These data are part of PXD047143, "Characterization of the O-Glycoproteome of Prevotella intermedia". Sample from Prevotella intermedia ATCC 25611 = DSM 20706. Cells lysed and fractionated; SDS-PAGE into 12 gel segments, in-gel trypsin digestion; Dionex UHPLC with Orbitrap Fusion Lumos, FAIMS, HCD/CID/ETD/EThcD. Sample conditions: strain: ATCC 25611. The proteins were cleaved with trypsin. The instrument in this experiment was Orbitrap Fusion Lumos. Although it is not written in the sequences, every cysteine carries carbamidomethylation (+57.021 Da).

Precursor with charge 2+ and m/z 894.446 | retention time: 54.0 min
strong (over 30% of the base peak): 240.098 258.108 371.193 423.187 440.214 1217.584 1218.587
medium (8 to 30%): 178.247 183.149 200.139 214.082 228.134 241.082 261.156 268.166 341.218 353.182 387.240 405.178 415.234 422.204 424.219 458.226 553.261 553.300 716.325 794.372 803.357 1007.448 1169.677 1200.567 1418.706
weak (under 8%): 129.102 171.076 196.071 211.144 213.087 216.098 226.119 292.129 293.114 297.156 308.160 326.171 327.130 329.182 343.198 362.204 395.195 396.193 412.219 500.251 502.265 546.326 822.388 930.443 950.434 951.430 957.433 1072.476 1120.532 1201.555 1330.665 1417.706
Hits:
1. (ac)-TNLSIPIGFSYEYNK - good
Chemical formula: C83H122N18O26
Share of listed intensity explained: 72%
Cleavages seen: 12 of 14
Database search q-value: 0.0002
Peak assignments: y1-H2O at 129.102; int. IP-CO at 183.149; int. NL-CO at 200.139; int. IP at 211.144; int. NL at 228.134; b2-H2O at 240.098; b2-NH3 at 241.082; b2 at 258.108; y2 at 261.156; int. PIG at 268.166; int. GFS at 292.129; int. YE at 293.114; a3 at 343.198; b3-H2O at 353.182; b3 at 371.193; int. PIGF at 415.234; y3 at 424.219; b4-H2O at 440.214; b4 at 458.226; int. PIGFS at 502.265; y4 at 553.261; b5-H2O at 553.300; y5 at 716.325; y6 at 803.357; y7 at 950.434; y7 isotope at 951.430; y8 at 1007.448; y9 at 1120.532; y10-NH3 at 1200.567; y10 at 1217.584; y10 isotope at 1218.587; y11 at 1330.665; y12 at 1417.706